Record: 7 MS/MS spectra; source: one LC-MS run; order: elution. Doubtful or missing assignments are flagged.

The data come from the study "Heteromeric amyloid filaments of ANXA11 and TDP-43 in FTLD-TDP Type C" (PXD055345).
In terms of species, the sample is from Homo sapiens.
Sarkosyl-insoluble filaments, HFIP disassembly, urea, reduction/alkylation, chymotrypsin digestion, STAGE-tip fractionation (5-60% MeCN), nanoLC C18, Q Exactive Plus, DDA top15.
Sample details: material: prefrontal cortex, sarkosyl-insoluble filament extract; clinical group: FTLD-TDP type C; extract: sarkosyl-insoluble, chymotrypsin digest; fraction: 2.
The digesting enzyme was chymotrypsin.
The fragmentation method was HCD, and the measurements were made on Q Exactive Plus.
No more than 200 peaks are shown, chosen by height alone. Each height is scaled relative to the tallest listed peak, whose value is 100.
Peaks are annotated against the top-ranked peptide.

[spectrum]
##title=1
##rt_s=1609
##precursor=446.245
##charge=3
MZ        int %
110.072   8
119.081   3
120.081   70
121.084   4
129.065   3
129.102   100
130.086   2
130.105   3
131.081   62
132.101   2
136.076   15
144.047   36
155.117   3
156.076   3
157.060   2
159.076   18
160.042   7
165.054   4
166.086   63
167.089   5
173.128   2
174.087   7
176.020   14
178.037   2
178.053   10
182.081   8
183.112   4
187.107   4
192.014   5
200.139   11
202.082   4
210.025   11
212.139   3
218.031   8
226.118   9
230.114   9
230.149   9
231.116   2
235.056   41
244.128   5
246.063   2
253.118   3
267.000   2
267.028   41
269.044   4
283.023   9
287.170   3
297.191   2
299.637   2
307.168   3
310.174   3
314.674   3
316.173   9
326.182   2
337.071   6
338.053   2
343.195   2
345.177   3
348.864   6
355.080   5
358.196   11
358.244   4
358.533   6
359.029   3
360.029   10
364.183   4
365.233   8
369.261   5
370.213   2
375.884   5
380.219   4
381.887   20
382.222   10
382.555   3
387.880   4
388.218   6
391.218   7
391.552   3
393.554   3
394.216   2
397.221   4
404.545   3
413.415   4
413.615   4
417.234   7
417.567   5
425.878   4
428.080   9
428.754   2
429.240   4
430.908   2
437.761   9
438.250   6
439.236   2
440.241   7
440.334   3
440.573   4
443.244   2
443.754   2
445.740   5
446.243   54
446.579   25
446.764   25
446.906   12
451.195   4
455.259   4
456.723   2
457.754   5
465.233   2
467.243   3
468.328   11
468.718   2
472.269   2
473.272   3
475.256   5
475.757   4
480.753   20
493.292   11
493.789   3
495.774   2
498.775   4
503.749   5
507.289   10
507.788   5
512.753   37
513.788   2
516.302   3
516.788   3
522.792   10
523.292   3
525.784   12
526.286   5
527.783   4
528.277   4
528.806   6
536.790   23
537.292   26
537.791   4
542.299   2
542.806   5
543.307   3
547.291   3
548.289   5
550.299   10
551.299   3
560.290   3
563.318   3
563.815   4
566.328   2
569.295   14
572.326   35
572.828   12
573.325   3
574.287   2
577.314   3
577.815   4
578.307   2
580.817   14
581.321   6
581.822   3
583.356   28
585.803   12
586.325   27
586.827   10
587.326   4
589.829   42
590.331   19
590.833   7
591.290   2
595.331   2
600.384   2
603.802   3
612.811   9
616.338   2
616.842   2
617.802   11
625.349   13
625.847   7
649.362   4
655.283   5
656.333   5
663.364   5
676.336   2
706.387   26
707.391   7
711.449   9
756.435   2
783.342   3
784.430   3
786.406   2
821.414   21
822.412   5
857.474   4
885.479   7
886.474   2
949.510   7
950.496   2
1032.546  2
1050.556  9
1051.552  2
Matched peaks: 166.086 -> y1 +F, 550.299 -> y4 +REV, 649.362 -> y5 +V, 706.387 -> y6 +G, 821.414 -> y7 +D, 949.510 -> y8 +K, 475.256 -> y8^2, 1050.556 -> y9 +T, 525.784 -> y9^2, 589.829 -> y10^2 +K, 393.554 -> y10^3, 625.349 -> y11^2 +A, 417.234 -> y11^3, 159.076 -> b2 +SA, 287.170 -> b3 +K, 388.218 -> b4 +T, 316.173 -> b6^2 +KD, 394.216 -> b8^2 +GV, 472.269 -> b9^2 +R, 536.790 -> b10^2 +E, 586.325 -> b11^2 +V, 1032.546 -> y9-H2O, 616.338 -> y11-H2O^2, 307.168 -> b6-H2O^2, 527.783 -> b10-H2O^2, 528.277 -> b10-NH3^2, 577.314 -> b11-H2O^2, 577.815 -> b11-NH3^2, 131.081 -> a2, 440.241 -> precursor-H2O^3, 446.243 -> precursor^3, 345.177 -> TKD internal, 358.244 -> KTK internal, 473.272 -> KTKD internal, 120.081 -> imm F, 121.084 -> imm F 13C, 167.089 -> y1 13C, 417.567 -> y11^3 13C, 440.573 -> precursor-H2O^3 13C, 446.579 -> precursor^3 13C, 475.757 -> y8^2 13C, 526.286 -> y9^2 13C, 537.292 -> b10^2 13C, 537.791 -> b10^2 13C2, 551.299 -> y4 13C, 586.827 -> b11^2 13C, 587.326 -> b11^2 13C2, 590.331 -> y10^2 13C, 590.833 -> y10^2 13C2, 616.842 -> y11-H2O^2 13C, 625.847 -> y11^2 13C, 707.391 -> y6 13C, 822.412 -> y7 13C, 1051.552 -> y9 13C
Candidates, best first:
* SAKTKDGVREVF (confident, 99%)

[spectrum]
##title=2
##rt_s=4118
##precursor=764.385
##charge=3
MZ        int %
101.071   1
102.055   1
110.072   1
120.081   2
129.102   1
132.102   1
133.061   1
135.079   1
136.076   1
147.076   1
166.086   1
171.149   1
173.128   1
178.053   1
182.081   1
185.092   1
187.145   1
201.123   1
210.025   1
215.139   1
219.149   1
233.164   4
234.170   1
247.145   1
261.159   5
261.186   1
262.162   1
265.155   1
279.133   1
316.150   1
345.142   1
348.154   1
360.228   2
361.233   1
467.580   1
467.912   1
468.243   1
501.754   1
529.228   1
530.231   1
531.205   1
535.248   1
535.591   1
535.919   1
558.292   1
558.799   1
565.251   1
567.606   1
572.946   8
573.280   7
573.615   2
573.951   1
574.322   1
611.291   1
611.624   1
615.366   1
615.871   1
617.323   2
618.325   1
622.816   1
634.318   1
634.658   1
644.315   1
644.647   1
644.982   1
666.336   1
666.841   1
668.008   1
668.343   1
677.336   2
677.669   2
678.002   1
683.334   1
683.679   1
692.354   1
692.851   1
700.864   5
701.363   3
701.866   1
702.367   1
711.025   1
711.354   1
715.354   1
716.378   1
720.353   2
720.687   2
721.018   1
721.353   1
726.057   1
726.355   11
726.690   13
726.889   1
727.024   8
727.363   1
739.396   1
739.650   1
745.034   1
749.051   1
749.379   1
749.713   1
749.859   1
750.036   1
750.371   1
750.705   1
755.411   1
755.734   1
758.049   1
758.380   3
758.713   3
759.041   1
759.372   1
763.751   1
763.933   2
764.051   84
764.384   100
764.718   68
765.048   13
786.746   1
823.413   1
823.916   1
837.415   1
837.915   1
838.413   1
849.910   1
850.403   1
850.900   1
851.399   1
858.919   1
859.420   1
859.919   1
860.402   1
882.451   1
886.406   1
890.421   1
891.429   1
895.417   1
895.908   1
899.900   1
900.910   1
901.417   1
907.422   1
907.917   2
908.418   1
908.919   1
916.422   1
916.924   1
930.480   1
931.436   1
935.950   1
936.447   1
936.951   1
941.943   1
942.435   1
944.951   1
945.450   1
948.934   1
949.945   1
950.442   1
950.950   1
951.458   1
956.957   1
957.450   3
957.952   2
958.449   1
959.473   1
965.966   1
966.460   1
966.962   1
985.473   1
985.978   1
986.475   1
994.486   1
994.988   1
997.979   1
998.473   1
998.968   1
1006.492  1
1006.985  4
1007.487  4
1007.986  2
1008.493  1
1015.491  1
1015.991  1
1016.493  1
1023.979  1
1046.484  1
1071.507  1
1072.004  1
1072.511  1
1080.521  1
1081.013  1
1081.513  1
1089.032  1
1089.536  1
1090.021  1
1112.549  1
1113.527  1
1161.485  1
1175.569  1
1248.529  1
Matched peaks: 132.102 -> y1 +L, 617.323 -> y5, 860.402 -> y7 +NE, 959.473 -> y8 +V, 558.292 -> y9^2 +R, 622.816 -> y10^2 +E, 700.864 -> y11^2 +R, 758.380 -> y12^2 +D, 858.919 -> y14^2 +SN, 916.422 -> y15^2 +D, 965.966 -> y16^2 +V, 644.315 -> y16^3, 677.336 -> y17^3 +V, 1089.032 -> y18^2 +F, 726.355 -> y18^3, 261.159 -> b2 +IF, 360.228 -> b3 +V, 574.322 -> b5 +VD, 890.421 -> b8 +SND, 1175.569 -> b10 +RE, 666.336 -> b11^2 +R, 837.415 -> b14^2 +VNE, 1015.491 -> b17^2 +ARE, 692.354 -> y11-NH3^2, 749.859 -> y12-NH3^2, 849.910 -> y14-H2O^2, 850.403 -> y14-NH3^2, 907.422 -> y15-H2O^2, 907.917 -> y15-NH3^2, 956.957 -> y16-H2O^2, 957.450 -> y16-NH3^2, 1080.521 -> y18-NH3^2, 1006.492 -> b17-H2O^2, 1006.985 -> b17-NH3^2, 1071.507 -> b18-NH3^2, 233.164 -> a2, 758.049 -> precursor-H2O^3, 764.051 -> precursor^3, 219.149 -> FV-CO internal, 247.145 -> FV internal, 102.055 -> imm E, 120.081 -> imm F, 234.170 -> a2 13C, 262.162 -> b2 13C, 361.233 -> b3 13C, 558.799 -> y9^2 13C, 618.325 -> y5 13C, 644.647 -> y16^3 13C, 644.982 -> y16^3 13C2, 666.841 -> b11^2 13C, 677.669 -> y17^3 13C, 678.002 -> y17^3 13C2, 692.851 -> y11-NH3^2 13C, 701.363 -> y11^2 13C, 701.866 -> y11^2 13C2, 702.367 -> y11^2 13C3, 726.690 -> y18^3 13C, 727.024 -> y18^3 13C2, 727.363 -> y18^3 13C3, 764.384 -> precursor^3 13C, 764.718 -> precursor^3 13C2, 765.048 -> precursor^3 13C3, 837.915 -> b14^2 13C, 838.413 -> b14^2 13C2, 850.900 -> y14-NH3^2 13C, 851.399 -> y14-NH3^2 13C2, 859.420 -> y14^2 13C, 859.919 -> y14^2 13C2, 891.429 -> b8 13C, 908.418 -> y15-NH3^2 13C, 908.919 -> y15-NH3^2 13C2, 916.924 -> y15^2 13C, 957.952 -> y16-NH3^2 13C, 958.449 -> y16-NH3^2 13C2, 966.460 -> y16^2 13C, 966.962 -> y16^2 13C2, 1007.487 -> b17-NH3^2 13C, 1007.986 -> b17-NH3^2 13C2, 1008.493 -> b17-NH3^2 13C3, 1015.991 -> b17^2 13C, 1016.493 -> b17^2 13C2, 1072.004 -> b18-NH3^2 13C, 1072.511 -> b18-NH3^2 13C2, 1081.013 -> y18-NH3^2 13C, 1081.513 -> y18-NH3^2 13C2, 1089.536 -> y18^2 13C
Candidates, best first:
* IFVVDSNDRERVNEAREEL as its M+1 isotope (confident, 99%)

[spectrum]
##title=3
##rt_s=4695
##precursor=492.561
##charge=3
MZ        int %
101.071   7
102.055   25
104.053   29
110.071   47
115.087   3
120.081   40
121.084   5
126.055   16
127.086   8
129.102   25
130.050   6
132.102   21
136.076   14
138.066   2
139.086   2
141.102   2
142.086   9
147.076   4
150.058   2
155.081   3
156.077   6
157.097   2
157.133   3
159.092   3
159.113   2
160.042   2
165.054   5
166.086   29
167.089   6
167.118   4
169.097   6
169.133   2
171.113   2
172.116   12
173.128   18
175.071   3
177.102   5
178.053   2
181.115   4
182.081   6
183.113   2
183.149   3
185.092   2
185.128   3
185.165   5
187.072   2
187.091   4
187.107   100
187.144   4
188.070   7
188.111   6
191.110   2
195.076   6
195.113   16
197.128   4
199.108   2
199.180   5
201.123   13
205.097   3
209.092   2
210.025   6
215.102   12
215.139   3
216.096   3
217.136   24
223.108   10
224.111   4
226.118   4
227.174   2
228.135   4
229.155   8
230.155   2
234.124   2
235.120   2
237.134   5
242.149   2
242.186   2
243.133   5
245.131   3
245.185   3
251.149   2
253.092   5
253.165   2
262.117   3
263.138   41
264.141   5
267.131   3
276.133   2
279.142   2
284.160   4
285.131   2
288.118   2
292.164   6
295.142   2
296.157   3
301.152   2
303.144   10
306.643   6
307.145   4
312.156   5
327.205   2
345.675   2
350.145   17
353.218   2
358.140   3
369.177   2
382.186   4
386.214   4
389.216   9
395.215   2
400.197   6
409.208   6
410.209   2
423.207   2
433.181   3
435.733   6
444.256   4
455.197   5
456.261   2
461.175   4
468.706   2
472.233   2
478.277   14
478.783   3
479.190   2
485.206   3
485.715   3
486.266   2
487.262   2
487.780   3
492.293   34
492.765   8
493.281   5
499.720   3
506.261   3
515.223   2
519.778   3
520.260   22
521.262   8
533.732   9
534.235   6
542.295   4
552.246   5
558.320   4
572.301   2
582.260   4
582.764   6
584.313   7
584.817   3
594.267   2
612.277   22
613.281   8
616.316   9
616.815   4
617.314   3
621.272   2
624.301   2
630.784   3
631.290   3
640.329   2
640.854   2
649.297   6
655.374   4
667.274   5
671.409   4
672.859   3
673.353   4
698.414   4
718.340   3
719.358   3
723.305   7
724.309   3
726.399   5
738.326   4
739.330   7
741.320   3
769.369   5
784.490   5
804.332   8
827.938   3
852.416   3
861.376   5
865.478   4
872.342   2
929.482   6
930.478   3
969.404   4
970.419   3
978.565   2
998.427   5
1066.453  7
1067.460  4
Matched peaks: 166.086 -> y1 +F, 263.138 -> y2 +P, 400.197 -> y3 +H, 515.223 -> y4 +D, 612.277 -> y5 +P, 306.643 -> y5^2, 741.320 -> y6 +E, 872.342 -> y7 +M, 969.404 -> y8 +P, 485.206 -> y8^2, 1066.453 -> y9 +P, 533.732 -> y9^2, 582.260 -> y10^2 +P, 630.784 -> y11^2 +P, 215.102 -> b2 +DV, 312.156 -> b3 +P, 409.208 -> b4 +P, 506.261 -> b5 +P, 382.186 -> y3-H2O, 594.267 -> y5-H2O, 723.305 -> y6-H2O, 187.107 -> a2, 284.160 -> a3, 292.164 -> PPP internal, 350.145 -> PDH internal, 358.140 -> PME internal, 389.216 -> PPPP internal, 423.207 -> PPPM internal, 455.197 -> PPME internal, 479.190 -> EPDH internal, 520.260 -> PPPPM internal, 552.246 -> PPPME internal, 649.297 -> PPPPME internal, 667.274 -> PPMEPD internal, 102.055 -> imm E, 104.053 -> imm M, 110.071 -> imm H, 120.081 -> imm F, 121.084 -> imm F 13C, 167.089 -> y1 13C, 188.111 -> a2 13C, 264.141 -> y2 13C, 307.145 -> y5^2 13C, 410.209 -> b4 13C, 521.262 -> PPPPM internal 13C, 534.235 -> y9^2 13C, 582.764 -> y10^2 13C, 613.281 -> y5 13C, 631.290 -> y11^2 13C, 724.309 -> y6-H2O 13C, 1067.460 -> y9 13C
Candidates, best first:
* DVPPPPMEPDHPF as its M+1 isotope (confident, 99%)

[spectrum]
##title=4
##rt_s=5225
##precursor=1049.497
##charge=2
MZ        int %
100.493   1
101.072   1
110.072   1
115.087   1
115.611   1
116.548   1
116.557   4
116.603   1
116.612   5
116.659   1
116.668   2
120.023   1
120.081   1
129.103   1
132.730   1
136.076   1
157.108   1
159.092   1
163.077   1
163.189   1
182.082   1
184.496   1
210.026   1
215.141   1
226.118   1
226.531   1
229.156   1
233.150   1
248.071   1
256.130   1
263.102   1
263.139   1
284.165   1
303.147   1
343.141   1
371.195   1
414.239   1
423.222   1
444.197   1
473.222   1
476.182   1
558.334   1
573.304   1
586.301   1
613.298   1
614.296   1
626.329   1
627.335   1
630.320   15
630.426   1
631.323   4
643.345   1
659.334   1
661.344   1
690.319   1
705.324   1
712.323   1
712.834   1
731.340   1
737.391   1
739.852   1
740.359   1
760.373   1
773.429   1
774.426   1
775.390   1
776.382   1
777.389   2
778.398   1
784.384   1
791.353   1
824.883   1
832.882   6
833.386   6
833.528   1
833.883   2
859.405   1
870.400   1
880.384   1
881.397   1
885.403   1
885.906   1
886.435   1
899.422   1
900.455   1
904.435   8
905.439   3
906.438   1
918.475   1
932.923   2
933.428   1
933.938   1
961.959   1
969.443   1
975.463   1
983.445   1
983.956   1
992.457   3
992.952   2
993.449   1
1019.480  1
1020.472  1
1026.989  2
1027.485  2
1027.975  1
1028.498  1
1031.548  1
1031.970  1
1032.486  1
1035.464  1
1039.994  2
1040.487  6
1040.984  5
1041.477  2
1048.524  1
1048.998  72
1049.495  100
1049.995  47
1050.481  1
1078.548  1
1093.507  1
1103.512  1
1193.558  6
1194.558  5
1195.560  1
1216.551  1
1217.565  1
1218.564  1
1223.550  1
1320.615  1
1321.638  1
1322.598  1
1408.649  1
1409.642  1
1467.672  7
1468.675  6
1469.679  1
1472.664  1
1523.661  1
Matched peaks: 233.150 -> y2 +TL, 775.390 -> y7, 904.435 -> y8 +E, 1223.550 -> y11 +GFD, 1320.615 -> y12 +P, 1467.672 -> y13 +F, 414.239 -> b4, 630.320 -> b6 +TD, 777.389 -> b7 +F, 1193.558 -> b11, 1322.598 -> b12 +E, 739.852 -> b13^2 +R, 832.882 -> b15^2 +AD, 932.923 -> b17^2 +AE, 983.445 -> b18^2 +T, 215.141 -> y2-H2O, 886.435 -> y8-H2O, 613.298 -> b6-NH3, 731.340 -> b13-NH3^2, 859.405 -> b16-H2O^2, 1039.994 -> precursor-H2O^2, 1040.487 -> precursor-NH3^2, 1048.998 -> precursor^2, 263.102 -> DF internal, 120.081 -> imm F, 614.296 -> b6-NH3 13C, 631.323 -> b6 13C, 740.359 -> b13^2 13C, 778.398 -> b7 13C, 833.386 -> b15^2 13C, 833.883 -> b15^2 13C2, 905.439 -> y8 13C, 906.438 -> y8 13C2, 933.428 -> b17^2 13C, 1040.984 -> precursor-NH3^2 13C, 1041.477 -> precursor-NH3^2 13C2, 1049.495 -> precursor^2 13C, 1049.995 -> precursor^2 13C2, 1194.558 -> b11 13C, 1195.560 -> b11 13C2, 1468.675 -> y13 13C, 1469.679 -> y13 13C2
Candidates, best first:
* RGTVTDFPGFDERADAETL as its M+1 isotope (confident, 99%)

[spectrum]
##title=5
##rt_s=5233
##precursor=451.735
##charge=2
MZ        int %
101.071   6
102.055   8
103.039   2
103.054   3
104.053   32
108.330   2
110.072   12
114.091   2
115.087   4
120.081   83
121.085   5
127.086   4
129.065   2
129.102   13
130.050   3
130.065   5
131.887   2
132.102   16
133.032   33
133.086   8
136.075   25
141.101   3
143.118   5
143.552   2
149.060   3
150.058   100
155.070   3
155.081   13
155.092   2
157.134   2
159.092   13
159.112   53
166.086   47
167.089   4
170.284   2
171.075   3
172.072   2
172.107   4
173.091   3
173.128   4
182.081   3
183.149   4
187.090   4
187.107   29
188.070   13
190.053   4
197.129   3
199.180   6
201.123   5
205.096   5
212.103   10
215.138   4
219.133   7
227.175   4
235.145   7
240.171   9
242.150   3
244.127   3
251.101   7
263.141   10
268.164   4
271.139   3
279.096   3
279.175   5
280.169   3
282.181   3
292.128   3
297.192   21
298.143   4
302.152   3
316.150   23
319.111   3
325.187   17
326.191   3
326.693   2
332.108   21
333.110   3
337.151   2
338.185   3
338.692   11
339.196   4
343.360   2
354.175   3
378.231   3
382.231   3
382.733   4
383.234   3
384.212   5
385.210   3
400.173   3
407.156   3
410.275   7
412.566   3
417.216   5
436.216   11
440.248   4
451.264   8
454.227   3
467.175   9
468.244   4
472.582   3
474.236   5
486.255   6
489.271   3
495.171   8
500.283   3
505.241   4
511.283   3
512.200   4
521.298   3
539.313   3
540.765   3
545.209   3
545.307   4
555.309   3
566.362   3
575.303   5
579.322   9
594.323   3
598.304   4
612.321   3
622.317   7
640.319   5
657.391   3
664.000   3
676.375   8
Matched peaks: 150.058 -> y1 +M, 263.141 -> y2 +I, 417.216 -> y4 +PG, 474.236 -> y5 +G, 187.107 -> b2 +SV, 316.150 -> b3 +E, 486.255 -> b5 +LG, 302.152 -> y3-H2O, 468.244 -> b5-H2O, 622.317 -> b7-H2O, 159.112 -> a2, 212.103 -> GPG internal, 268.164 -> LGP internal, 325.187 -> LGPG internal, 102.055 -> imm E, 104.053 -> imm M, 326.191 -> LGPG internal 13C
Candidates, best first:
* SVELGPGIM (confident, 99%)

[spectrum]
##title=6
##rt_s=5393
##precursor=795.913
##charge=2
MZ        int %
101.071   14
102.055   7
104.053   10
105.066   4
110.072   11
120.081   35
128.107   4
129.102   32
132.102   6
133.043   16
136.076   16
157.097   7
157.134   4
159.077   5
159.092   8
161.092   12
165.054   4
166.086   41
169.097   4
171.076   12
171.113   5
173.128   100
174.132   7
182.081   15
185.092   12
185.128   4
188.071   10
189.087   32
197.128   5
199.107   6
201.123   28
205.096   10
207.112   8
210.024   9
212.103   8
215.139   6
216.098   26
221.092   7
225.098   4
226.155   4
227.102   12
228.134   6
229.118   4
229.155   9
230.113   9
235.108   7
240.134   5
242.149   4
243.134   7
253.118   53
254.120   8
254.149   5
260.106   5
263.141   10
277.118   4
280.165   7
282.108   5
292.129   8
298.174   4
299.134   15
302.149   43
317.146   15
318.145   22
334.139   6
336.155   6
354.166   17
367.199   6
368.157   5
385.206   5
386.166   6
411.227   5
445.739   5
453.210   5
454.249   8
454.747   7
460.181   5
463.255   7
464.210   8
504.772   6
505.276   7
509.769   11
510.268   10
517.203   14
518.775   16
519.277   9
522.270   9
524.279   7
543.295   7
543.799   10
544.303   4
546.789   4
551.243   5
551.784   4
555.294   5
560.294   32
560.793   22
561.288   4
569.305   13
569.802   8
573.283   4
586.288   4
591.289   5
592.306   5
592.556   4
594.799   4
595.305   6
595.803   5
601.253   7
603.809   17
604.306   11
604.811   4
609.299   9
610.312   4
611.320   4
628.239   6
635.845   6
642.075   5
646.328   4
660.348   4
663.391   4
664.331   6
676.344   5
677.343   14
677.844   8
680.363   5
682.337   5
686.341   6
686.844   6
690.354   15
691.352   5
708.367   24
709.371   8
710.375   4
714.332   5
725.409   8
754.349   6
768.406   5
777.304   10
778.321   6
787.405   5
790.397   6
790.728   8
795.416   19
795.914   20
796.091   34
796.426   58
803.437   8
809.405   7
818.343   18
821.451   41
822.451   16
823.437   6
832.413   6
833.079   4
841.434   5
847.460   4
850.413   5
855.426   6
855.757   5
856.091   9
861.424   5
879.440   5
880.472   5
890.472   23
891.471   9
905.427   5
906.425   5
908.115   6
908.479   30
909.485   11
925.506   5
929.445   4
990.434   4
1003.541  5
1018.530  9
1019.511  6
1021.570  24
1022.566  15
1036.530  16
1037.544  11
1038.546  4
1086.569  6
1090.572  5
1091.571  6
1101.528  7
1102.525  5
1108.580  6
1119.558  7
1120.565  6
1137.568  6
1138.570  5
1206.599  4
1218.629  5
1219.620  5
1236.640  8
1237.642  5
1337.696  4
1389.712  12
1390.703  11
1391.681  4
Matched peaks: 166.086 -> y1 +F, 253.118 -> y2 +S, 354.166 -> y3 +T, 682.337 -> y6 +LSQ, 1389.712 -> y13, 201.123 -> b2 +SI, 298.174 -> b3 +P, 385.206 -> b4 +S, 809.405 -> b8, 908.479 -> b9 +V, 1021.570 -> b10 +L, 1108.580 -> b11 +S, 1236.640 -> b12 +Q, 1337.696 -> b13 +T, 235.108 -> y2-H2O, 336.155 -> y3-H2O, 464.210 -> y4-H2O, 551.243 -> y5-H2O, 664.331 -> y6-H2O, 850.413 -> y8-H2O, 594.799 -> y11-NH3^2, 686.341 -> y13-H2O^2, 686.844 -> y13-NH3^2, 280.165 -> b3-H2O, 367.199 -> b4-H2O, 890.472 -> b9-H2O, 445.739 -> b9-H2O^2, 1003.541 -> b10-H2O, 1090.572 -> b11-H2O, 1218.629 -> b12-H2O, 1219.620 -> b12-NH3, 610.312 -> b12-NH3^2, 660.348 -> b13-H2O^2, 173.128 -> a2, 299.134 -> SQT-H2O internal, 317.146 -> SQT internal, 522.270 -> PSLSH internal, 609.299 -> PSLSHS internal, 101.071 -> imm Q, 110.072 -> imm H, 120.081 -> imm F, 174.132 -> a2 13C, 254.120 -> y2 13C, 595.305 -> y11-NH3^2 13C, 595.803 -> y11-NH3^2 13C2, 891.471 -> b9-H2O 13C, 909.485 -> b9 13C, 1022.566 -> b10 13C, 1091.571 -> b11-H2O 13C, 1237.642 -> b12 13C, 1390.703 -> y13 13C
Candidates, best first:
* SIPSLSHSVLSQTSF as its M+1 isotope (tentative, 50%)
* SIPSLSHSVISQTSF as its M+1 isotope (tentative, 50%)
These differ only by I and L, which have the same mass.

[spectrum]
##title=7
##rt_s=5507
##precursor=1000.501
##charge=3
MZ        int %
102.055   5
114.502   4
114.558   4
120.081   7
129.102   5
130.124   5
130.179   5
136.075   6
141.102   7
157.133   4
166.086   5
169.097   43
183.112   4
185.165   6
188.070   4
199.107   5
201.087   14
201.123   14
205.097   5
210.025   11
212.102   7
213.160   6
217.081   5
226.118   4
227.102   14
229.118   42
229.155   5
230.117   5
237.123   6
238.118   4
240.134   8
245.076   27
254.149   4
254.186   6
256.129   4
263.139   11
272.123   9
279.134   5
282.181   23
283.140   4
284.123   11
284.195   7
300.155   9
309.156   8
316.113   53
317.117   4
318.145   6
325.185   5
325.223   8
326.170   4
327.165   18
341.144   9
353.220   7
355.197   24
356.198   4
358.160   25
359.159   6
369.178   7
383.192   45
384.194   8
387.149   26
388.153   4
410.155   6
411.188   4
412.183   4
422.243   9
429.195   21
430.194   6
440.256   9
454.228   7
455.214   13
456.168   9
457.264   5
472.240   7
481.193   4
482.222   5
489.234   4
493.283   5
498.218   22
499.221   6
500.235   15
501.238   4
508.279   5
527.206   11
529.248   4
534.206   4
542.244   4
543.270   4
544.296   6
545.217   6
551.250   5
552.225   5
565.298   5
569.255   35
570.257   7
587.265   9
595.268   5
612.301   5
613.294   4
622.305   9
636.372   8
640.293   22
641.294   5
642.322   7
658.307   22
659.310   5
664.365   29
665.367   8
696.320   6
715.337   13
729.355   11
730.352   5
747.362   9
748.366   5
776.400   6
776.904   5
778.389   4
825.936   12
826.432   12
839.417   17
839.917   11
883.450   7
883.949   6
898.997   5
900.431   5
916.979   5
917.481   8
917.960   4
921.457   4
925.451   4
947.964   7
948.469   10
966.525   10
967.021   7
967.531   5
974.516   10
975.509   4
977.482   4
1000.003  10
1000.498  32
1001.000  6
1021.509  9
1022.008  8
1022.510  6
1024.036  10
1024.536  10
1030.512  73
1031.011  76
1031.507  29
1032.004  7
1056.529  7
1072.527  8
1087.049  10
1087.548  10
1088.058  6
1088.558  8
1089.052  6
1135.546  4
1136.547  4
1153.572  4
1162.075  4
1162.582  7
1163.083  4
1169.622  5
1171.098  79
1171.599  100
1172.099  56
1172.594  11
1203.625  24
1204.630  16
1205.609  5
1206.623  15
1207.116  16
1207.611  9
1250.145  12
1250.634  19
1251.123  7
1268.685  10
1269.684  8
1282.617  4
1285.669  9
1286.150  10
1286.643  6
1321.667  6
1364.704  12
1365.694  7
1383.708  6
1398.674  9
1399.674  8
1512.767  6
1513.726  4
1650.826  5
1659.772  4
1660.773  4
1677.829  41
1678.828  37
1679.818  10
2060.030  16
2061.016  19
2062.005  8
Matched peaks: 166.086 -> y1 +F, 410.155 -> y3 +DE, 622.305 -> y5 +LV, 778.389 -> y7 +GV, 1021.509 -> y9 +KD, 1135.546 -> y10 +N, 1364.704 -> y12 +TK, 1677.829 -> y15 +PTD, 839.417 -> y15^2, 917.481 -> y17^2 +GV, 2060.030 -> y19 +PE, 1030.512 -> y19^2, 1087.049 -> y20^2 +I, 1171.098 -> y22^2 +PA, 1206.623 -> y23^2 +A, 1250.145 -> y24^2 +S, 1285.669 -> y25^2 +A, 229.118 -> b2 +LD, 358.160 -> b3 +E, 429.195 -> b4 +A, 500.235 -> b5 +A, 587.265 -> b6 +S, 658.307 -> b7 +A, 1321.667 -> b14, 1162.075 -> y22-H2O^2, 1162.582 -> y22-NH3^2, 411.188 -> b4-H2O, 482.222 -> b5-H2O, 569.255 -> b6-H2O, 640.293 -> b7-H2O, 921.457 -> b10-H2O, 1286.150 -> b26-H2O^2, 201.123 -> a2, 472.240 -> a5, 238.118 -> SAP-H2O internal, 240.134 -> APA internal, 254.149 -> GVP internal, 256.129 -> SAP internal, 272.123 -> EAA internal, 282.181 -> PAI internal, 284.123 -> PEG internal, 316.113 -> DEA internal, 327.165 -> ASAP internal, 353.220 -> APAI internal, 355.197 -> GVPT internal, 383.192 -> PEGV internal, 387.149 -> DEAA internal, 508.279 -> PAIPE internal, 565.298 -> PAIPEG internal, 102.055 -> imm E, 120.081 -> imm F, 317.117 -> DEA internal 13C, 356.198 -> GVPT internal 13C, 384.194 -> PEGV internal 13C, 388.153 -> DEAA internal 13C, 430.194 -> b4 13C, 501.238 -> b5 13C, 570.257 -> b6-H2O 13C, 641.294 -> b7-H2O 13C, 659.310 -> b7 13C, 839.917 -> y15^2 13C, 1022.510 -> y9 13C, 1031.011 -> y19^2 13C, 1031.507 -> y19^2 13C2, 1032.004 -> y19^2 13C3, 1087.548 -> y20^2 13C, 1088.058 -> y20^2 13C2, 1088.558 -> y20^2 13C3, 1136.547 -> y10 13C, 1163.083 -> y22-NH3^2 13C, 1171.599 -> y22^2 13C, 1172.099 -> y22^2 13C2, 1172.594 -> y22^2 13C3, 1207.116 -> y23^2 13C, 1207.611 -> y23^2 13C2, 1286.643 -> b26-H2O^2 13C, 1678.828 -> y15 13C, 1679.818 -> y15 13C2
Candidates, best first:
* LDEAASAPAIPEGVPTDTKNKDGVLVDEF as its M+1 isotope (confident, 99%)